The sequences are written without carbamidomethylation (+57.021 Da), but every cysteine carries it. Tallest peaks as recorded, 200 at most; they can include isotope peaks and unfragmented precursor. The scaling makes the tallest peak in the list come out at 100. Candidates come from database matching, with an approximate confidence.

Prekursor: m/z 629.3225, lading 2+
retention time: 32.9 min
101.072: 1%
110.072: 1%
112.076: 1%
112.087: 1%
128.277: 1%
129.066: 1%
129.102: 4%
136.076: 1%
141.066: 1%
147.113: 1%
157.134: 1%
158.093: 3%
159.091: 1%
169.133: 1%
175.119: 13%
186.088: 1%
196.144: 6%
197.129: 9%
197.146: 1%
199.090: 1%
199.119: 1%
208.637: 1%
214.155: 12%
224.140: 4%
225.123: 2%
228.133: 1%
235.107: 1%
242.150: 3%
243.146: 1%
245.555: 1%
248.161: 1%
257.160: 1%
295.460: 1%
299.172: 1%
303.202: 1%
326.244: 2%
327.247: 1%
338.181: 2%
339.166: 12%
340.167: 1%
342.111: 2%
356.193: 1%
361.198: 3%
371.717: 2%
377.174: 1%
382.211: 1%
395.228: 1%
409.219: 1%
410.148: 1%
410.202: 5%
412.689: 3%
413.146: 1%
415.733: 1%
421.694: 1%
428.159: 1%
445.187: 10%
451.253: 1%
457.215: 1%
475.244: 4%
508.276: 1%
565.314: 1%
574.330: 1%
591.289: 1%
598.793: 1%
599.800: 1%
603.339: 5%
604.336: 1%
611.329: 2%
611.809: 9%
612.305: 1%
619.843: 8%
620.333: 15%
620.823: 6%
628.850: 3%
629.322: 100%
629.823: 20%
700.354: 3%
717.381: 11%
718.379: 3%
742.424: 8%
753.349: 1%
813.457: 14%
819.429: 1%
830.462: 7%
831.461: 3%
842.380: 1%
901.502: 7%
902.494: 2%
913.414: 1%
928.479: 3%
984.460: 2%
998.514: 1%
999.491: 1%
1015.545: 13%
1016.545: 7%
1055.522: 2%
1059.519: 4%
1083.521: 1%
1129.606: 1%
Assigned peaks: 175.119: y1, 574.330: y6, 742.424: y8, 371.717: y8²⁺, 813.457: y9, 928.479: y10, 1059.519: y11, 199.119: b1, 445.187: b3, 842.380: b8, 421.694: b8²⁺, 913.414: b9, 457.215: b9²⁺, 984.460: b10, 1083.521: b11, 158.093: y1-NH3, 257.160: y2-NH3, 428.159: b3-NH3, 377.174: b7-H2O²⁺, 412.689: b8-H2O²⁺, 1055.522: a11, 629.322: prec²⁺, 242.150: int(AAV), 112.087: immonium R-NH3, 629.823: prec²⁺ iso1
Best match: [+42.0106]-RMDAPASAAAVR - very likely, 90%
Precursor mass error: +0.7 ppm
Matched intensity: 48%
Bond coverage: 9 of 11
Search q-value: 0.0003
Taxon: Homo sapiens
Observed mass: 1256.630 Da
Stretches of unproven order: P5-A6, S7-A8

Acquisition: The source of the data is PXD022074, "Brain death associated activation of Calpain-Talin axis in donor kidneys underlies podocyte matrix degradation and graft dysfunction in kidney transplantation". organism=Homo sapiens. Recorded for this sample: run type: fraction series; material: kidney cortex biopsy, pooled; fraction: gel slice 16. Enzyme used for proteolysis: trypsin. The peptides were measured on Q Exactive HF.